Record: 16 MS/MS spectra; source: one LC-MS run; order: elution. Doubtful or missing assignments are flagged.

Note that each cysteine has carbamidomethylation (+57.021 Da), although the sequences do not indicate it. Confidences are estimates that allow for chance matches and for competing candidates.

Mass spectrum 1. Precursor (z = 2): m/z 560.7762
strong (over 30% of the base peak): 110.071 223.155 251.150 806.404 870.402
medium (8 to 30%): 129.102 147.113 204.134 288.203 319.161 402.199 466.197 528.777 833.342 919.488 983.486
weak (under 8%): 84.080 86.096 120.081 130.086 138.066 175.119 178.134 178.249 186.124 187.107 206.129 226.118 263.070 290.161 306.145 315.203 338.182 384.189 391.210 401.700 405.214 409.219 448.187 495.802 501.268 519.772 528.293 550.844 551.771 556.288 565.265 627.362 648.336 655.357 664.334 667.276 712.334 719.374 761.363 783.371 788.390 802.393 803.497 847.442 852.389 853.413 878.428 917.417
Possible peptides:
- HISAFVM(+15.99)DGK: 0.99
Marked peaks: 223.155 -> a2 | 251.150 -> b2 | 870.402 -> y8 | 806.404 -> y8-64 | 110.071 -> imm(H) | 528.777 -> precursor-64^2+ | 204.134 -> y2 | 983.486 -> y9 | 129.102 -> y1-18 | 919.488 -> y9-64 | 466.197 -> y4 | 319.161 -> y3 | 402.199 -> y4-64 | 147.113 -> y1 | 655.357 -> b6 | 565.265 -> y5 | 783.371 -> y7 | 306.145 -> SAF internal | 405.214 -> SAFV internal | 712.334 -> y6 | 852.389 -> y8-18 | 556.288 -> b5 | 551.771 -> precursor-18^2+ | 627.362 -> a6 | 409.219 -> b4 | 130.086 -> y1-17 | 84.080 -> imm(K-17) | 917.417 -> b8 | 528.293 -> a5 | 719.374 -> y7-64 | 501.268 -> y5-64 | 648.336 -> y6-64 | 448.187 -> y4-18 | 186.124 -> y2-18 | 86.096 -> imm(L/I) | 338.182 -> b3 | 187.107 -> y2-17 | 401.700 -> b7^2+ | 802.393 -> b7 | 391.210 -> b4-18 | 263.070 -> M(+15.99)D internal | 120.081 -> imm(F)

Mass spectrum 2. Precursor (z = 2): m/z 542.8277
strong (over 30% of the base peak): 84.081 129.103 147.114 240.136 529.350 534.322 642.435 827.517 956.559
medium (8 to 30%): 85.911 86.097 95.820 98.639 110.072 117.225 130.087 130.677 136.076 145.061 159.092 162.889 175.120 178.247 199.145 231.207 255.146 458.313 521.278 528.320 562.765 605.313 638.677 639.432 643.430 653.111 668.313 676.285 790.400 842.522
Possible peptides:
- KEGQLAAIVR: 0.99
Marked peaks: 827.517 -> y8 | 956.559 -> y9 | 84.081 -> imm(K-17) | 642.435 -> y6 | 529.350 -> y5 | 534.322 -> precursor-17^2+ | 240.136 -> b2-18 | 175.120 -> y1 | 86.097 -> imm(L/I) | 458.313 -> y4

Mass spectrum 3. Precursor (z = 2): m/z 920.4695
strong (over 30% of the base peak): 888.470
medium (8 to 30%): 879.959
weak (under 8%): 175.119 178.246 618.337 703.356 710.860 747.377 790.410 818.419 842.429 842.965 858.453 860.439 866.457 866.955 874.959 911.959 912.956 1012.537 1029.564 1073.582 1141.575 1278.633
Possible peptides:
- IM(+15.99)VNAHEAVRPTGLCR: 0.90
Marked peaks: 888.470 -> precursor-64^2+ | 703.356 -> y6 | 911.959 -> precursor-17^2+ | 175.119 -> y1 | 1141.575 -> y10-17 | 790.410 -> y14^2+ | 1029.564 -> y9 | 1012.537 -> y9-17 | 842.429 -> y7-17 | 1278.633 -> y11-17 | 818.419 -> b8-64 | 747.377 -> b7-64 | 1073.582 -> b10-64 | 618.337 -> b6-64

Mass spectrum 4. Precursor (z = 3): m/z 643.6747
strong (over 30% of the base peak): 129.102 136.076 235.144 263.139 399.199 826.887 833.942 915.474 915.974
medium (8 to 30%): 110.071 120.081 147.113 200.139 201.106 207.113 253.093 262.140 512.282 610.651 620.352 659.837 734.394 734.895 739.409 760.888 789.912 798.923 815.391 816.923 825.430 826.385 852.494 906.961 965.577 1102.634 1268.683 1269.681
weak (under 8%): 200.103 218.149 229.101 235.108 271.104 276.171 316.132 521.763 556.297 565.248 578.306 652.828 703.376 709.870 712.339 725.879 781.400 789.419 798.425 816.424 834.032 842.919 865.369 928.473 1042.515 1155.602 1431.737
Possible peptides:
- VYAQNNHHLLNIIHDK: 0.99
Marked peaks: 235.144 -> a2 | 833.942 -> y14^2+ | 136.076 -> imm(Y) | 129.102 -> y1-18 | 915.974 -> y15^2+ iso1 | 399.199 -> y3 | 915.474 -> y15^2+ | 263.139 -> b2 | 789.912 -> y13-17^2+ | 1102.634 -> y9 | 825.430 -> b14-18^2+ | 110.071 -> imm(H) | 262.140 -> y2 | 734.895 -> y12^2+ iso1 | 253.093 -> HD internal | 739.409 -> y6 | 965.577 -> y8 | 734.394 -> y12^2+ | 852.494 -> y7 | 512.282 -> y4 | 147.113 -> y1 | 906.961 -> y15-17^2+ | 610.651 -> y15^3+ | 798.923 -> y13^2+ iso1 | 620.352 -> y10^2+ | 207.113 -> YA-28 internal | 798.425 -> y13^2+ | 789.419 -> y13-18^2+ | 556.297 -> y14^3+ | 652.828 -> b11^2+ | 235.108 -> YA internal | 200.103 -> y3^2+ | 725.879 -> y12-17^2+

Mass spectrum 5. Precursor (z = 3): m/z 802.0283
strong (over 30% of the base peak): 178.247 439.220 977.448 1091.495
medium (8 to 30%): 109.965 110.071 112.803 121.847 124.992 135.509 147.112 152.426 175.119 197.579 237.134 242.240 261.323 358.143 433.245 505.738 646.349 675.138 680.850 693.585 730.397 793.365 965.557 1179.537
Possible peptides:
- HVHVSGLM(+15.99)MM(+15.99)ASNTDDTEQIR: 0.50
- HVHVSGLM(+15.99)M(+15.99)MASNTDDTEQIR: 0.30
- HVHVSGLMM(+15.99)M(+15.99)ASNTDDTEQIR: 0.10
Marked peaks for the first candidate: 439.220 -> b8^2+ | 1091.495 -> y9 | 977.448 -> y8 | 730.397 -> b7 | 646.349 -> y5 | 237.134 -> b2 | 175.119 -> y1 | 110.071 -> imm(H)

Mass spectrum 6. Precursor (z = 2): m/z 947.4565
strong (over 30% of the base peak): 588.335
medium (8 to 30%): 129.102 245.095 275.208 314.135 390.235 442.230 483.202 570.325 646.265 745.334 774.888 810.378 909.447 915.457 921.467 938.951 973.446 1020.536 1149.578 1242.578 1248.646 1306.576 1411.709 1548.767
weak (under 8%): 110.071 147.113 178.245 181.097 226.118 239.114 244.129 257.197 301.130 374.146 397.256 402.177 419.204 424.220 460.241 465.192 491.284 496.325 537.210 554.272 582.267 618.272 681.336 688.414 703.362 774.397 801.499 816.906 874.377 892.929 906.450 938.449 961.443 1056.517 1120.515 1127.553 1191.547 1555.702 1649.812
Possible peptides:
- M(+15.99)PTHYVEVFADPTDKK: 0.99
Marked peaks: 588.335 -> y5 | 275.208 -> y2 | 915.457 -> precursor-64^2+ | 1248.646 -> y11 | 1306.576 -> b11 | 442.230 -> PTDK internal | 1411.709 -> y12 | 1242.578 -> b11-64 | 129.102 -> y1-18 | 1149.578 -> y10 | 973.446 -> b8 | 570.325 -> y5-18 | 921.467 -> y8 | 245.095 -> b2 | 314.135 -> DPT internal | 646.265 -> b5 | 909.447 -> b8-64 | 483.202 -> b4 | 774.888 -> y13^2+ | 938.951 -> precursor-17^2+ | 390.235 -> y3 | 1548.767 -> y13 | 810.378 -> b7-64 | 1020.536 -> y9 | 745.334 -> b6 | 582.267 -> b5-64 | 874.377 -> b7 | 938.449 -> precursor-18^2+ | 244.129 -> DK internal | 181.097 -> b2-64 | 681.336 -> b6-64 | 703.362 -> y6 | 239.114 -> TH internal | 774.397 -> y7 | 618.272 -> a5 | 419.204 -> b4-64 | 1056.517 -> b9-64 | 402.177 -> THY internal | 1120.515 -> b9 | 465.192 -> b4-18 | 147.113 -> y1 | 1191.547 -> b10 | 816.906 -> y14-17^2+ | 1555.702 -> b14-64 | 110.071 -> imm(H) | 1127.553 -> b10-64 | 1649.812 -> y14 | 301.130 -> HY internal | 257.197 -> y2-18 | 491.284 -> y4

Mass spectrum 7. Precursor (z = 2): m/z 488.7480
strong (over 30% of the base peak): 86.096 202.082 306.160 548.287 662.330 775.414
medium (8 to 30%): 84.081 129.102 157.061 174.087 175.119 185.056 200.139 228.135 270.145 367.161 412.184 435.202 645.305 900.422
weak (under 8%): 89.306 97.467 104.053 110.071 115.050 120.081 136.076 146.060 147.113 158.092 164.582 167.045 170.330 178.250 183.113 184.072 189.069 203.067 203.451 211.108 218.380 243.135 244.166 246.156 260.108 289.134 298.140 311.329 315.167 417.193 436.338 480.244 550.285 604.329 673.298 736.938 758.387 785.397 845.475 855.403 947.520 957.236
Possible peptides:
- SNINLEMR: 0.99
Source protein: Phospho-N-acetylmuramoyl-pentapeptide-transferase (mraY, A0A2M8M9N1); Location: 158-165
Marked peaks: 662.330 -> y5 | 202.082 -> b2 | 775.414 -> y6 | 548.287 -> y4 | 86.096 -> imm(L/I) | 306.160 -> y2 | 435.202 -> y3 | 175.119 -> y1 | 185.056 -> b2-17 | 645.305 -> y5-17 | 174.087 -> a2 | 228.135 -> NI internal | 412.184 -> b4-17 | 200.139 -> NI-28 internal | 298.140 -> b3-17 | 315.167 -> b3 | 104.053 -> imm(M) | 289.134 -> y2-17 | 184.072 -> b2-18 | 158.092 -> y1-17 | 417.193 -> y3-18 | 758.387 -> y6-17 | 243.135 -> LE internal

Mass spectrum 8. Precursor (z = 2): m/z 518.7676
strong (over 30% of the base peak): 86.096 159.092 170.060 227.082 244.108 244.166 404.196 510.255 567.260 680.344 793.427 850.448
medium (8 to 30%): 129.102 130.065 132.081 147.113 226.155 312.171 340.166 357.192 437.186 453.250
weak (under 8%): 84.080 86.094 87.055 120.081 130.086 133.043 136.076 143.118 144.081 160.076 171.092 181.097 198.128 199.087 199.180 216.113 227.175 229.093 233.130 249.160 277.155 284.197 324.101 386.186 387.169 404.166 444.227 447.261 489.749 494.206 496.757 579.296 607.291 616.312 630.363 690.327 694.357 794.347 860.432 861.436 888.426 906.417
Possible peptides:
- WGILYCPK: 0.99
Marked peaks: 159.092 -> imm(W) | 850.448 -> y7 | 680.344 -> y5 | 244.166 -> y2 | 244.108 -> b2 | 567.260 -> y4 | 404.196 -> y3 | 86.096 -> imm(L/I) | 510.255 -> precursor-17^2+ | 793.427 -> y6 | 357.192 -> b3 | 226.155 -> y2-18 | 437.186 -> LYC internal | 129.102 -> y1-18 | 147.113 -> y1 | 284.197 -> GIL internal | 133.043 -> imm(C(cam)) | 447.261 -> GILY internal | 324.101 -> YC internal | 136.076 -> imm(Y) | 227.175 -> IL internal | 386.186 -> y3-18 | 84.080 -> imm(K-17) | 277.155 -> LY internal | 199.180 -> IL-28 internal | 130.086 -> y1-17 | 216.113 -> a2 | 387.169 -> y3-17 | 249.160 -> LY-28 internal

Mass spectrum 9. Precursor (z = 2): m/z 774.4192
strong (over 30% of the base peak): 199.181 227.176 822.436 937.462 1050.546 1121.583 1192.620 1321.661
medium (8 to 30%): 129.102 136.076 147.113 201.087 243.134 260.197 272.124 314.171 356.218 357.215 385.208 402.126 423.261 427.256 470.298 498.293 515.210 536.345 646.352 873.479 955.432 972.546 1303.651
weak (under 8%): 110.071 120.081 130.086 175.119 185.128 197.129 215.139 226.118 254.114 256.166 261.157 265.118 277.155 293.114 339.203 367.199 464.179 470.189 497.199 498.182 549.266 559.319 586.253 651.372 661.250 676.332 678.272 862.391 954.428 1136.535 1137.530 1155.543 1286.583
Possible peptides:
- IIEAAIDGNDIYLK: 0.50
- IIEAALDGNDIYLK: 0.50
Marked peaks for the first candidate: 199.181 -> a2 | 937.462 -> y8 | 227.176 -> b2 | 1321.661 -> y12 | 1050.546 -> y9 | 1121.583 -> y10 | 822.436 -> y7 | 1192.620 -> y11 | 385.208 -> IEAA internal | 423.261 -> y3 | 356.218 -> b3 | 498.293 -> b5 | 147.113 -> y1 | 136.076 -> imm(Y) | 272.124 -> EAA internal | 427.256 -> b4 | 243.134 -> IE internal | 314.171 -> IEA internal | 536.345 -> y4 | 260.197 -> y2 | 129.102 -> y1-18 | 1303.651 -> y12-18 | 402.126 -> DGND internal | 201.087 -> EA internal | 470.298 -> a5 | 130.086 -> y1-17 | 256.166 -> AAI internal | 254.114 -> EAA-18 internal | 651.372 -> y5 | 215.139 -> IE-28 internal | 185.128 -> AI internal | 277.155 -> IY internal
Apparently also in the isolation window: YEGNIVNISANIGGK/2 at m/z 774.90, with 261.157 -> y3 | 293.114 -> b2 | 464.179 -> b4 | 559.319 -> y6 | 646.352 -> y7 | 676.332 -> b6 | 873.479 -> y9 | 972.546 -> y10

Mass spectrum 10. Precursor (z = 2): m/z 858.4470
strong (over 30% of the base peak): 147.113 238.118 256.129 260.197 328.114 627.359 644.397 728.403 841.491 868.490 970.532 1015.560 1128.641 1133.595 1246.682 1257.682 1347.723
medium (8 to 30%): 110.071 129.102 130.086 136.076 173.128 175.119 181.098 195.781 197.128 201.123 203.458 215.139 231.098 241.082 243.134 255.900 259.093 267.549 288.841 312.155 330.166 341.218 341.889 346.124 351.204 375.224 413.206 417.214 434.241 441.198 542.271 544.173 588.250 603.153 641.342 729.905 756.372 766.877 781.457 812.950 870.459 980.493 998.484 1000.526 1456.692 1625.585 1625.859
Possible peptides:
- EESLELFSHGLVDLK: 0.99
Source protein: Biosynthetic arginine decarboxylase (speA, A0A246EVF7); Location: 401-415
Marked peaks: 1015.560 -> y9 | 260.197 -> y2 | 1257.682 -> y11 | 1128.641 -> y10 | 328.114 -> b3-18 | 644.397 -> y6 | 868.490 -> y8 | 147.113 -> y1 | 781.457 -> y7 | 346.124 -> b3 | 129.102 -> y1-18 | 259.093 -> b2 | 441.198 -> b4-18 | 375.224 -> y3 | 588.250 -> b5 | 241.082 -> b2-18 | 1456.692 -> b13 | 330.166 -> ESL internal | 231.098 -> a2 | 312.155 -> ESL-18 internal | 130.086 -> y1-17 | 110.071 -> imm(H)

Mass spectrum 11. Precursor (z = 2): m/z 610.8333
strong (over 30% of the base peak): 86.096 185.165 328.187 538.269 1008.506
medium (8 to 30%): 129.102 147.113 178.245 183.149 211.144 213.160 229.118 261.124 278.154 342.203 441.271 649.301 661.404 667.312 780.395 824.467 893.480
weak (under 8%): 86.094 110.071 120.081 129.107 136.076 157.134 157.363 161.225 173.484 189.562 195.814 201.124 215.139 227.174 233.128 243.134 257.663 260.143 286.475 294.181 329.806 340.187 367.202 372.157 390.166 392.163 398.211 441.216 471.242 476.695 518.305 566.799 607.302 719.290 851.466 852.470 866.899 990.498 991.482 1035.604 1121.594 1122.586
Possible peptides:
- VIDLLEPYMK: 0.99
Source protein: ATP synthase subunit beta (atpD, A0A0H5B424); Location: 142-151
Marked peaks: 185.165 -> a2 | 538.269 -> y4 | 1008.506 -> y8 | 328.187 -> b3 | 86.096 -> imm(L/I) | 213.160 -> b2 | 780.395 -> y6 | 893.480 -> y7 | 667.312 -> y5 | 649.301 -> y5-18 | 342.203 -> IDL internal | 129.102 -> y1-18 | 278.154 -> y2 | 229.118 -> ID internal | 147.113 -> y1 | 261.124 -> y2-17 | 441.271 -> b4 | 201.124 -> ID-28 internal | 392.163 -> PYM internal | 243.134 -> LE internal | 1121.594 -> y9 | 990.498 -> y8-18 | 471.242 -> DLLE internal | 340.187 -> LEP internal | 136.076 -> imm(Y) | 441.216 -> y3 | 991.482 -> y8-17 | 390.166 -> EPY internal | 215.139 -> LE-28 internal | 372.157 -> EPY-18 internal | 260.143 -> y2-18 | 227.174 -> LL internal

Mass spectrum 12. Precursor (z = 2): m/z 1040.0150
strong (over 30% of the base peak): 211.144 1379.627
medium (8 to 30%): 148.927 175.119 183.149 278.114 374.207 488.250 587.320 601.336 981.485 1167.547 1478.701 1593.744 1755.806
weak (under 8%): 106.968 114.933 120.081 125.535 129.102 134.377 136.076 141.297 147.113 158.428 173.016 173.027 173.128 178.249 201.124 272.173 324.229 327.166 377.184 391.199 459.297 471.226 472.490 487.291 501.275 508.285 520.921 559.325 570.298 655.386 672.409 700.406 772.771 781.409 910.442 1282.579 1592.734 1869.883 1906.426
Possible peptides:
- IPIYNVPDGEAEICGYLR: 0.99
Marked peaks: 1379.627 -> y12 | 211.144 -> b2 | 1167.547 -> y10 | 488.250 -> PIYN internal | 183.149 -> a2 | 587.320 -> PIYNV internal | 374.207 -> PIY internal | 601.336 -> b5 | 278.114 -> YN internal | 1593.744 -> y14 iso1 | 981.485 -> y8 | 1478.701 -> y13 | 1755.806 -> y15 | 175.119 -> y1 | 672.409 -> a6 | 136.076 -> imm(Y) | 324.229 -> b3 | 487.291 -> b4 | 459.297 -> a4 | 1592.734 -> y14 | 781.409 -> y6 | 700.406 -> b6 | 1282.579 -> y11 | 508.285 -> y4 | 377.184 -> YNV internal | 910.442 -> y7 | 391.199 -> IYN internal

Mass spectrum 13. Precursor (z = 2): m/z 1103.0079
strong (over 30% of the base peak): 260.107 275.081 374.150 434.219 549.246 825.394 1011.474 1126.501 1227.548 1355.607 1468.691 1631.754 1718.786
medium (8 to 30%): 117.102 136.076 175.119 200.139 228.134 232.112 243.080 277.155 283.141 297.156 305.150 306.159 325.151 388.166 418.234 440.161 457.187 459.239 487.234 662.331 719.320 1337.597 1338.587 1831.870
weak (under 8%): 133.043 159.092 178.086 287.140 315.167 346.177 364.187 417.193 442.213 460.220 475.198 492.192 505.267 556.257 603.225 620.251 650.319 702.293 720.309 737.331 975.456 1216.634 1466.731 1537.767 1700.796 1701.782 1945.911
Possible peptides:
- VCNLSYLQTDWYIDQMR: 0.99
Marked peaks: 1011.474 -> y7 | 434.219 -> y3 | 1468.691 -> y11 | 1227.548 -> y9 | 1355.607 -> y10 | 260.107 -> b2 | 1718.786 -> y13 | 374.150 -> b3 | 1631.754 -> y12 | 275.081 -> CN internal | 825.394 -> y6 | 549.246 -> y4 | 1126.501 -> y8 | 1338.587 -> y10-17 | 662.331 -> y5 | 388.166 -> CNL internal | 277.155 -> YL internal | 175.119 -> y1 | 1337.597 -> y10-18 | 487.234 -> b4 | 719.320 -> b6-18 | 297.156 -> NLS-18 internal | 228.134 -> NL internal | 459.239 -> a4 | 306.159 -> y2 | 136.076 -> imm(Y) | 200.139 -> NL-28 internal | 1831.870 -> y14 | 232.112 -> a2 | 346.177 -> LSY-18 internal | 556.257 -> b5-18 | 1945.911 -> y15 | 364.187 -> LSY internal | 720.309 -> b6-17 | 417.193 -> y3-17 | 737.331 -> b6 | 475.198 -> CNLS internal | 315.167 -> NLS internal | 133.043 -> imm(C(cam)) | 159.092 -> imm(W)

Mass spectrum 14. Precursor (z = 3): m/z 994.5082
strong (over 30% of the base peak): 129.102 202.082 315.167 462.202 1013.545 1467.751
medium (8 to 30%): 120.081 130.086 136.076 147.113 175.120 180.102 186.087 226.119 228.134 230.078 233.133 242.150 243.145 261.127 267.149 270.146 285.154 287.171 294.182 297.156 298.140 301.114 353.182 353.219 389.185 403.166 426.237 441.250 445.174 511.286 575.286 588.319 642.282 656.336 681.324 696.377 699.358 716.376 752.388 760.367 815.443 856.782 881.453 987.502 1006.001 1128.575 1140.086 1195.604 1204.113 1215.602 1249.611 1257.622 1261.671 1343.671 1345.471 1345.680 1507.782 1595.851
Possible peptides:
- SNLM(+15.99)LQGVIDNANKPIEDPTVQFFFK: 0.99
Marked peaks: 1467.751 -> y12 | 1013.545 -> y8 | 202.082 -> b2 | 315.167 -> b3 | 462.202 -> b4 | 129.102 -> y1-18 | 716.376 -> y5 | 588.319 -> y4 | 1140.086 -> y20^2+ | 261.127 -> LM(+15.99) internal | 294.182 -> y2 | 1128.575 -> y9 | 441.250 -> y3 | 1257.622 -> y10 | 120.081 -> imm(F) | 1195.604 -> y21-17^2+ | 147.113 -> y1 | 233.133 -> LM(+15.99)-28 internal | 389.185 -> M(+15.99)LQ internal | 243.145 -> NK internal | 575.286 -> b5 | 297.156 -> b3-18 | 1595.851 -> y13 | 298.140 -> b3-17 | 186.087 -> QG internal | 130.086 -> y1-17 | 815.443 -> y6 | 301.114 -> DNA internal | 445.174 -> b4-17 | 1204.113 -> y21^2+ | 242.150 -> LQ internal | 426.237 -> PTVQ internal | 230.078 -> DN internal | 228.134 -> NL internal | 511.286 -> b5-64 | 285.154 -> QGV internal | 760.367 -> b7 | 287.171 -> a3

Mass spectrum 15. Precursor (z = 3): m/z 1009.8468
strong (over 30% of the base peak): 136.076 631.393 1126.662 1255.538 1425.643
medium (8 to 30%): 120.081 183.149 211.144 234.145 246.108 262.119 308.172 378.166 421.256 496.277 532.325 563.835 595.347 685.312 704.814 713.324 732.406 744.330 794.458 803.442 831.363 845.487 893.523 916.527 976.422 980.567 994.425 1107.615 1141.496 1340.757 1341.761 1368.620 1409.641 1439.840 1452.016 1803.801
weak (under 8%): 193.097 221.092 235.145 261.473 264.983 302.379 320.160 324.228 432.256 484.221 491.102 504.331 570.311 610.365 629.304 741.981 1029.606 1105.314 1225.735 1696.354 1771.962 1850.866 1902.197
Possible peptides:
- SGTVFHDSYFNLGYVDVPLLAHVYVSK: 0.99
Marked peaks: 1126.662 -> y10 | 136.076 -> imm(Y) | 1425.643 -> b13 | 631.393 -> PLLAHV internal | 1255.538 -> b11 | 1141.496 -> b10 | 532.325 -> PLLAH internal | 994.425 -> b9 | 563.835 -> y10^2+ | 120.081 -> imm(F) | 803.442 -> y7 | 1341.761 -> y12 iso1 | 1368.620 -> b12 | 732.406 -> y6 | 916.527 -> y8 | 1340.757 -> y12 | 744.330 -> b7 | 496.277 -> y4 | 211.144 -> PL internal | 704.814 -> b13-17^2+ | 713.324 -> b13^2+ | 183.149 -> PL-28 internal | 976.422 -> b9-18 | 262.119 -> FN internal | 308.172 -> AHV internal | 831.363 -> b8 | 378.166 -> YVD internal | 234.145 -> y2 | 595.347 -> y5 | 421.256 -> LAHV internal | 246.108 -> b3 | 629.304 -> b6 | 1225.735 -> y11 | 324.228 -> PLL internal | 193.097 -> GY-28 internal | 1029.606 -> y9 | 320.160 -> GYV internal | 221.092 -> GY internal

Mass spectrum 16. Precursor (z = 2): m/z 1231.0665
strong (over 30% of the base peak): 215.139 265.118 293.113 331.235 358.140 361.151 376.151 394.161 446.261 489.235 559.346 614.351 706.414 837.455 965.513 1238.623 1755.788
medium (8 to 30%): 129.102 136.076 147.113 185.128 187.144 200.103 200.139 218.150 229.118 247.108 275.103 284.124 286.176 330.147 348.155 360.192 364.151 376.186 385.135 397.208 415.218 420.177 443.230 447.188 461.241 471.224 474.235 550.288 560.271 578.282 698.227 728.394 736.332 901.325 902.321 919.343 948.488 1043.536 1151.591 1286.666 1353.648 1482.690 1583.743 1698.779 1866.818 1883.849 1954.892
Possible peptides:
- EYTLAQGDTEDSWQMFLDLAK: 0.99
Marked peaks: 376.151 -> b3-18 | 706.414 -> y6 | 394.161 -> b3 | 837.455 -> y7 | 446.261 -> y4 | 293.113 -> b2 | 489.235 -> b4-18 | 1755.788 -> y15 | 265.118 -> a2 | 1238.623 -> y10 | 559.346 -> y5 | 331.235 -> y3 | 965.513 -> y8 | 215.139 -> TL internal | 218.150 -> y2 | 1353.648 -> y11 | 275.103 -> b2-18 | 1866.818 -> y16-17 | 1583.743 -> y13 | 560.271 -> b5-18 | 187.144 -> TL-28 internal | 948.488 -> y8-17 | 147.113 -> y1 | 1151.591 -> y9 | 200.103 -> AQ internal | 136.076 -> imm(Y) | 1482.690 -> y12 | 578.282 -> b5 | 286.176 -> TLA internal | 1954.892 -> y17 | 129.102 -> y1-18 | 1883.849 -> y16 | 376.186 -> FLD internal | 1698.779 -> y14 | 185.128 -> LA internal | 550.288 -> a5 | 200.139 -> y2-18 | 229.118 -> LD internal

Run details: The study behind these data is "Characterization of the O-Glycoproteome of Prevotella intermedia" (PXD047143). This one is from Prevotella intermedia ATCC 25611 = DSM 20706. The sample: strain: ATCC 25611. Digestion protease: trypsin. Recorded on Orbitrap Fusion Lumos.